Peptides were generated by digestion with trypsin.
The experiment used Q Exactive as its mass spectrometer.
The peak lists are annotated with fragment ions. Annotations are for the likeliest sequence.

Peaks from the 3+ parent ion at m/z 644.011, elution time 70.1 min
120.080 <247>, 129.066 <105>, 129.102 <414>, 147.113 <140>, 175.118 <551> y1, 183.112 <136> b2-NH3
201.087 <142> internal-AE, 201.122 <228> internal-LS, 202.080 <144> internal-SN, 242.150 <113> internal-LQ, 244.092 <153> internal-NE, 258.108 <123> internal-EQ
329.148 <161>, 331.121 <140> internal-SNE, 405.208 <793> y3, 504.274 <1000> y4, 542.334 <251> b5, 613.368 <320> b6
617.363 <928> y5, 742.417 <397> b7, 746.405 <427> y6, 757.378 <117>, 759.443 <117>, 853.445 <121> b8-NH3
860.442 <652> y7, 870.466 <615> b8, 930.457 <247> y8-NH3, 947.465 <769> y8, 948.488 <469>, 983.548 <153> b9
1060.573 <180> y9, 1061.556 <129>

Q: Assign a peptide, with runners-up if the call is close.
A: KATLQAEQLSNELVTER
Estimated confidence: 0.99
Lower-ranked matches: none

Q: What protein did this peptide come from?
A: Myosin-11 (Fragments) (Myh11, Q63862), residues 1116 to 1132.

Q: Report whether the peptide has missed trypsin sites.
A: After K1; 1 in total.